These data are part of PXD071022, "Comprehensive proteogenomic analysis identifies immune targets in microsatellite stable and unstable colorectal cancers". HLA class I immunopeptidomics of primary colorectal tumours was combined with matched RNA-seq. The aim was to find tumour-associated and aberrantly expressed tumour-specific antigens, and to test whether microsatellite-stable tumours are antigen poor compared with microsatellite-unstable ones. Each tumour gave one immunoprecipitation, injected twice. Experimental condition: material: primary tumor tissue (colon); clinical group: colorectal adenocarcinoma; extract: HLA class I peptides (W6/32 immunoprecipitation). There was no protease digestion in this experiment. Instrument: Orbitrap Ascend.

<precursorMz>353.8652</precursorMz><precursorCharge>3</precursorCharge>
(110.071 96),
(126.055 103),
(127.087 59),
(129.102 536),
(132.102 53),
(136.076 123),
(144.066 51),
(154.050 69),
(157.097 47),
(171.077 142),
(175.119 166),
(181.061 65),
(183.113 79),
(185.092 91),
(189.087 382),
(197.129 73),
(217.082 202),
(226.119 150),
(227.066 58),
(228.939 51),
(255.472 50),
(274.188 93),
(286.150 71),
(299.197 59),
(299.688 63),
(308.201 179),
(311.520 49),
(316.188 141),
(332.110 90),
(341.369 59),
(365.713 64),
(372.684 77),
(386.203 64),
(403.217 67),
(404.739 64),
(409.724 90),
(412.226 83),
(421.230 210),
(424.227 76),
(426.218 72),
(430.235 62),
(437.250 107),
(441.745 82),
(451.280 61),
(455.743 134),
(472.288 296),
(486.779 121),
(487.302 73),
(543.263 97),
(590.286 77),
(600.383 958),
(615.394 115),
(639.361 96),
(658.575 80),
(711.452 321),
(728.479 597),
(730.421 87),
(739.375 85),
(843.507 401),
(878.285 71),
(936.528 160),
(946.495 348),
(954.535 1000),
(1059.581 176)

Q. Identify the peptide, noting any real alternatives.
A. SEDKKRPSL
P(correct): 99%

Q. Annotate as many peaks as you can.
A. 954.535 is y8-H2O, 600.383 is y5, 728.479 is y6, 843.507 is y7, 189.087 is a2, 711.452 is y6-NH3, 472.288 is y4, 421.230 is b7 2+, 217.082 is b2, 1059.581 is precursor, 316.188 is y3, 455.743 is b8-H2O 2+, 486.779 is y8 2+, 185.092 is PS internal, 332.110 is b3, 412.226 is b7-H2O 2+, 132.102 is y1, 157.097 is PS-CO internal

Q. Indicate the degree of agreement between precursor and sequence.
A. By calculation the m/z is 353.8646, which means an error of +1.6 ppm.

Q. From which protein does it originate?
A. Transforming growth factor beta-1-induced transcript 1 protein (TGFB1I1, O43294), residues 130 to 138.

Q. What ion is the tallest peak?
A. Ion: y8-H2O. m/z: 954.535. Corresponds to the last 8 residues (EDKKRPSL), charge 1+ after loss of water.